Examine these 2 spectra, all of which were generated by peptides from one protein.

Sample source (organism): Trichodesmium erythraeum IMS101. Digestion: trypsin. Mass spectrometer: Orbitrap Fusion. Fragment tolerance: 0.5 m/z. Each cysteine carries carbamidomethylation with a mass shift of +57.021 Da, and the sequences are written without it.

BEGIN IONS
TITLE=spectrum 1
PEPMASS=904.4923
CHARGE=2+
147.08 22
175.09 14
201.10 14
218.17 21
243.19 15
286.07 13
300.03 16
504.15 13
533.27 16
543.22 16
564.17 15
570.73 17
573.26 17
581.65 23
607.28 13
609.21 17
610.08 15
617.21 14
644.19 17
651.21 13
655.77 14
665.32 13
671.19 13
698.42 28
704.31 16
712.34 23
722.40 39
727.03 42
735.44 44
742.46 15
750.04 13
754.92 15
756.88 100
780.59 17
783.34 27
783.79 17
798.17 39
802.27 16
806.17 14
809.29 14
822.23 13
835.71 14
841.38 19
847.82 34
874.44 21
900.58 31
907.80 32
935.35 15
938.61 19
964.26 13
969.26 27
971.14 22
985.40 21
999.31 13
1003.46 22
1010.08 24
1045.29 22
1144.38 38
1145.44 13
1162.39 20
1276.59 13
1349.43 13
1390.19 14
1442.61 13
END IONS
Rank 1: ELGLGPTHEEVITTIAK
Confidence: 99%
Labelled peaks: y1+ at 147.08, y2-NH3+ at 201.10, y2+ at 218.17, b2+ at 243.19, b3+ at 300.03, y5+ at 533.27, y10++ at 570.73, y13++ at 698.42, y14++ at 754.92, y15++ at 783.34, y8+ at 874.44, y9+ at 1003.46, b11+ at 1162.39

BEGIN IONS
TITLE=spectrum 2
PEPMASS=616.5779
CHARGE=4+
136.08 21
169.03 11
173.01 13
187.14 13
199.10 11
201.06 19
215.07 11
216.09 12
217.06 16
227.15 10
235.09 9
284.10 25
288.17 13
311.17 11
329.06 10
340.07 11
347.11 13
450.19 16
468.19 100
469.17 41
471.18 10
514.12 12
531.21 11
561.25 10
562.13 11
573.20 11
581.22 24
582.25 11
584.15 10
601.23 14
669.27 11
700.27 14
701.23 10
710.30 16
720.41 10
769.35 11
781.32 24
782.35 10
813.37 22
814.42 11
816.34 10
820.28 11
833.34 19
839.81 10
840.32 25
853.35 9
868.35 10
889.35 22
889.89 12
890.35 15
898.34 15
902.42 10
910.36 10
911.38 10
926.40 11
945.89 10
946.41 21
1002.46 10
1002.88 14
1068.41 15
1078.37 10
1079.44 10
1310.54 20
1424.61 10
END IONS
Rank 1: LSQMLLVTLRDDPAEAEIPSHK
Confidence: 99%
Labelled peaks: a2+ at 173.01, b2+ at 201.06, y2+ at 284.10, b3-H2O+ at 311.17, b3+ at 329.06, y4-H2O+ at 450.19, y4+ at 468.19, y4+ M+1 at 469.17, b5+ at 573.20, y5+ at 581.22, y5+ M+1 at 582.25, b6-NH3+ at 669.27, y6+ at 710.30, y7+ at 781.32, y7+ M+1 at 782.35, y15++ at 840.32, b16-H2O++ or b8-H2O+ at 868.35, y16++ at 889.35, y8+ at 910.36, y17++ at 946.41, y18++ at 1002.46, y10+ at 1078.37

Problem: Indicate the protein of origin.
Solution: Proline--tRNA ligase (proS, Q116D3).

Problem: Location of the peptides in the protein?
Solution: LSQMLLVTLRDDPAEAEIPSHK (3-24), ELGLGPTHEEVITTIAK (106-122).

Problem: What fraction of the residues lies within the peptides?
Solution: 39 of 601 residues; coverage 6%.